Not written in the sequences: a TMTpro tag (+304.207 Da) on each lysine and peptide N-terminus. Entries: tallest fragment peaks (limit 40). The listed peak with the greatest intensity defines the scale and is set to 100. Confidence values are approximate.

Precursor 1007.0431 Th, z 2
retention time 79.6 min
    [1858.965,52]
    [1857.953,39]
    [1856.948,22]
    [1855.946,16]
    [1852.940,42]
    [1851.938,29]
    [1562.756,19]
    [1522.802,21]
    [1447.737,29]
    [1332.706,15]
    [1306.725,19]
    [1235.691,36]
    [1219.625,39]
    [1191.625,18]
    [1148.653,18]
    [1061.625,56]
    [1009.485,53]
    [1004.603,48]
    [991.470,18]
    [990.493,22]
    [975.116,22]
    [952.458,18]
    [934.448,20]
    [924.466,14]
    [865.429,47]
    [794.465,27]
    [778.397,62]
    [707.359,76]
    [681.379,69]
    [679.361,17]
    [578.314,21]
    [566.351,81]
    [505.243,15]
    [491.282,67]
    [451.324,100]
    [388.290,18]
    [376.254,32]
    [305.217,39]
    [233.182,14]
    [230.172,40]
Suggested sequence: ADSEASSGPLLDDK
Assignment confidence: 99%
Mods: only the fixed ones
Theoretical neutral mass: 2012.0559 Da
Bonds covered: 12 of 13
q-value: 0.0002
From protein: SLIT-ROBO Rho GTPase-activating protein 3 (Srgap3, Q812A2)
Residues: 815-828
Measured neutral mass: 2012.072 Da
Order not fixed by the main ion series: P9-L10
Peak assignments: 305.217 [cleaved tag] | 376.254 [b1] | 451.324 [y1] | 491.282 [b2] | 566.351 [y2] | 578.314 [b3] | 679.361 [a4] | 681.379 [y3] | 707.359 [b4] | 778.397 [b5] | 794.465 [y4] | 865.429 [b6] | 924.466 [a7] | 934.448 [b7-H2O] | 952.458 [b7] | 991.470 [b8-H2O] | 1004.603 [y6] | 1009.485 [b8] | 1061.625 [y7] | 1148.653 [y8] | 1191.625 [a10] | 1219.625 [b10] | 1235.691 [y9] | 1306.725 [y10] | 1332.706 [b11] | 1447.737 [b12] | 1522.802 [y12] | 1562.756 [b13]

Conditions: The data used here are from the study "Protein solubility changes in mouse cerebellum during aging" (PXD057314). Derived from Mus musculus. Sample details: run type: fraction series; material: cerebellum; fraction: 42. Peptides were generated by digestion with trypsin. Fragmentation was carried out by HCD, with Orbitrap Exploris 480 as the instrument.